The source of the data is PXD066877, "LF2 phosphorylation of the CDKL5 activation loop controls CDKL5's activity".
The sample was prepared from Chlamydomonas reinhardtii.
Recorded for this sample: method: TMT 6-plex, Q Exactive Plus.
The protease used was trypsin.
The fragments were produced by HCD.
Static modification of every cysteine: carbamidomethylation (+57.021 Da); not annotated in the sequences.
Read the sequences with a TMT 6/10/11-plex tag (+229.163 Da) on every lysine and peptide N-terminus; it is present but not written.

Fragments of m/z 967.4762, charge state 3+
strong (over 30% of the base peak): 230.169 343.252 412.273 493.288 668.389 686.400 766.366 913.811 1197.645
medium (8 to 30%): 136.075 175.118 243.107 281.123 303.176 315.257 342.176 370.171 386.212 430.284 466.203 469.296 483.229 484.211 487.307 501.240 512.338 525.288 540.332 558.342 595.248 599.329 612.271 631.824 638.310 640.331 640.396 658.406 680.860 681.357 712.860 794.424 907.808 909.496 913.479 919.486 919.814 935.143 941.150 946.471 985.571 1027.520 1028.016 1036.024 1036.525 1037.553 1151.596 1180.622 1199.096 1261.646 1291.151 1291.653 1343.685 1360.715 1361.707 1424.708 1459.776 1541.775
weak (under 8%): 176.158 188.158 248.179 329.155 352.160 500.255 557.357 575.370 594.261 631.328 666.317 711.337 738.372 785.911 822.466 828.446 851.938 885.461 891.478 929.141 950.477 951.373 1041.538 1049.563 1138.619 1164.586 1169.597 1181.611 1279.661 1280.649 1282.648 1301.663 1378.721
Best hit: IS[Phospho]GAQPGSGANQVYPDKQNM[Oxidation]QR (prob. 0.60); or ISGAQPGS[Phospho]GANQVYPDKQNM[Oxidation]QR (prob. 0.40)
From protein: Uncharacterized protein (CHLRE_06g263200v5, A0A2K3DMU7)
Protein positions: 172-193
Species: Chlamydomonas reinhardtii
Measured neutral mass: 2899.407 Da
Peak labels (top candidate):
136.075	Imm-Y
175.118	y1+
230.169	intact tag
243.107	internal GAN
303.176	y2+
315.257	a1+
342.176	internal NQV
343.252	b1+
370.171	internal QPGS
386.212	y3-CH4SO+
412.273	b2-H3PO4+
469.296	b3-H3PO4+
484.211	internal PGSGAN
493.288	y6-CH4SO++
500.255	y4-CH4SO+
525.288	y6++
540.332	b4-H3PO4+
599.329	y8-CH4SO++
631.328	y8++
631.824	y8++ isotope
638.310	b4+
668.389	b5-H3PO4+
680.860	y9-CH4SO++
681.357	y9-CH4SO++ isotope
712.860	y9++
738.372	a5+
766.366	b5+
822.466	b7-H3PO4+
909.496	b8-H3PO4+
985.571	y6-CH4SO+
1037.553	b10-H3PO4+
1049.563	y6+
1151.596	b11-H3PO4+
1164.586	y7+
1197.645	y8-CH4SO+
1261.646	y8+
1279.661	b12-H3PO4+
1360.715	y9-CH4SO+
1361.707	y9-CH4SO+ isotope
1378.721	b13-H3PO4+
1424.708	y9+
1459.776	y10-CH4SO+
1541.775	b14-H3PO4+